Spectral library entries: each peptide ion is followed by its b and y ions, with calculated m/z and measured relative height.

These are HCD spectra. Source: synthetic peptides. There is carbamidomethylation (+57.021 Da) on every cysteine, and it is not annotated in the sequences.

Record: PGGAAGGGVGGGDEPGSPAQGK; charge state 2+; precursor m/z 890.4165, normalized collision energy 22
-----
m/z 204.134 intensiteit 38 y2
m/z 283.140 intensiteit 11 b4
m/z 332.193 intensiteit 26 y3
m/z 354.177 intensiteit 30 b5
m/z 411.199 intensiteit 23 b6
m/z 500.283 intensiteit 80 y5
m/z 624.310 intensiteit 51 b9
m/z 741.389 intensiteit 100 y8
m/z 841.890 intensiteit 12 y21^2
m/z 870.432 intensiteit 30 y9
m/z 910.401 intensiteit 49 b13
m/z 1039.444 intensiteit 67 b14
m/z 1156.523 intensiteit 35 y13
m/z 1280.550 intensiteit 48 b17
m/z 1312.613 intensiteit 13 y15
m/z 1426.656 intensiteit 24 y17
-----

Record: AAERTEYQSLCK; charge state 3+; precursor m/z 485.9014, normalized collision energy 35
-----
m/z 143.081 intensiteit 34 b2
m/z 147.113 intensiteit 65 y1
m/z 307.143 intensiteit 100 y2
m/z 329.661 intensiteit 5 b6^2
m/z 420.228 intensiteit 26 y3
m/z 428.225 intensiteit 7 b4
m/z 507.260 intensiteit 80 y4
m/z 529.273 intensiteit 12 b5
m/z 592.790 intensiteit 13 y9^2
m/z 635.318 intensiteit 28 y5
m/z 657.311 intensiteit 55 y10^2
m/z 658.315 intensiteit 99 b6
m/z 692.830 intensiteit 60 y11^2
m/z 798.381 intensiteit 12 y6
m/z 821.379 intensiteit 28 b7
m/z 1028.472 intensiteit 6 y8
-----

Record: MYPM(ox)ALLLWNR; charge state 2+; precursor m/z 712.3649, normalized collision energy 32
-----
m/z 175.119 intensiteit 5 y1
m/z 289.162 intensiteit 6 y2
m/z 295.111 intensiteit 6 b2
m/z 392.164 intensiteit 1 b3
m/z 475.241 intensiteit 18 y3
m/z 516.787 intensiteit 2 y8^2
m/z 539.199 intensiteit 1 b4
m/z 565.313 intensiteit 100 y9^2
m/z 588.325 intensiteit 27 y4
m/z 610.236 intensiteit 1 b5
m/z 646.845 intensiteit 2 y10^2
m/z 701.409 intensiteit 32 y5
m/z 723.320 intensiteit 1 b6
m/z 814.493 intensiteit 23 y6
m/z 836.404 intensiteit 1 b7
m/z 885.531 intensiteit 54 y7
m/z 1032.566 intensiteit 13 y8
m/z 1129.619 intensiteit 20 y9
-----

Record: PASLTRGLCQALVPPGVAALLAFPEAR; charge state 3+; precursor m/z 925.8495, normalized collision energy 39
-----
m/z 169.097 intensiteit 28 b2
m/z 175.119 intensiteit 37 y1
m/z 246.156 intensiteit 34 y2
m/z 256.129 intensiteit 9 b3
m/z 398.737 intensiteit 6 b8^2
m/z 472.251 intensiteit 31 y4
m/z 478.753 intensiteit 9 b9^2
m/z 542.782 intensiteit 54 b10^2
m/z 578.301 intensiteit 44 b11^2
m/z 619.320 intensiteit 22 y5
m/z 626.362 intensiteit 10 b6
m/z 656.375 intensiteit 7 y13^2
m/z 690.357 intensiteit 38 y6
m/z 704.901 intensiteit 67 y14^2
m/z 796.468 intensiteit 10 b8
m/z 803.441 intensiteit 40 y7
m/z 916.525 intensiteit 28 y8
m/z 956.498 intensiteit 13 b9
m/z 987.562 intensiteit 32 y9
m/z 1058.599 intensiteit 39 y10
m/z 1084.557 intensiteit 9 b10
m/z 1155.594 intensiteit 21 b11
m/z 1157.668 intensiteit 9 y11
m/z 1214.689 intensiteit 20 y12
m/z 1268.678 intensiteit 30 b12
m/z 1311.742 intensiteit 34 y13
m/z 1339.744 intensiteit 100 y26^2
m/z 1367.746 intensiteit 36 b13
m/z 1408.795 intensiteit 91 y14
-----

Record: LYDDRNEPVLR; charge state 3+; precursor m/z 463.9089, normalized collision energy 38
-----
m/z 175.119 intensiteit 58 y1
m/z 242.666 intensiteit 3 y4^2
m/z 277.155 intensiteit 3 b2
m/z 288.203 intensiteit 10 y2
m/z 387.271 intensiteit 7 y3
m/z 392.182 intensiteit 1 b3
m/z 442.259 intensiteit 51 y7^2
m/z 484.324 intensiteit 59 y4
m/z 499.773 intensiteit 100 y8^2
m/z 507.209 intensiteit 1 b4
m/z 557.286 intensiteit 54 y9^2
m/z 613.367 intensiteit 7 y5
m/z 638.818 intensiteit 47 y10^2
m/z 663.310 intensiteit 1 b5
m/z 727.410 intensiteit 12 y6
m/z 777.353 intensiteit 1 b6
m/z 906.395 intensiteit 1 b7
m/z 1102.516 intensiteit 2 b9
-----

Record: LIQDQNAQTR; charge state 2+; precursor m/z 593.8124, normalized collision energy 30
-----
m/z 175.119 intensiteit 10 y1
m/z 227.175 intensiteit 36 b2
m/z 276.167 intensiteit 15 y2
m/z 355.234 intensiteit 17 b3
m/z 359.186 intensiteit 2 y6^2
m/z 404.225 intensiteit 18 y3
m/z 470.261 intensiteit 5 b4
m/z 475.262 intensiteit 18 y4
m/z 480.728 intensiteit 66 y8^2
m/z 537.270 intensiteit 22 y9^2
m/z 589.305 intensiteit 27 y5
m/z 598.320 intensiteit 2 b5
m/z 712.362 intensiteit 3 b6
m/z 717.364 intensiteit 26 y6
m/z 783.400 intensiteit 3 b7
m/z 832.391 intensiteit 71 y7
m/z 960.449 intensiteit 100 y8
m/z 1073.533 intensiteit 3 y9
-----

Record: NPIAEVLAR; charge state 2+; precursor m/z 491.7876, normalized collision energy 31
-----
m/z 175.119 intensiteit 7 y1
m/z 212.103 intensiteit 8 b2
m/z 246.156 intensiteit 6 y2
m/z 294.179 intensiteit 1 y5^2
m/z 325.187 intensiteit 17 b3
m/z 359.240 intensiteit 13 y3
m/z 386.240 intensiteit 1 y7^2
m/z 396.224 intensiteit 2 b4
m/z 434.766 intensiteit 15 y8^2
m/z 458.309 intensiteit 36 y4
m/z 525.267 intensiteit 1 b5
m/z 587.351 intensiteit 33 y5
m/z 624.335 intensiteit 1 b6
m/z 658.388 intensiteit 100 y6
m/z 771.472 intensiteit 26 y7
m/z 868.525 intensiteit 2 y8
-----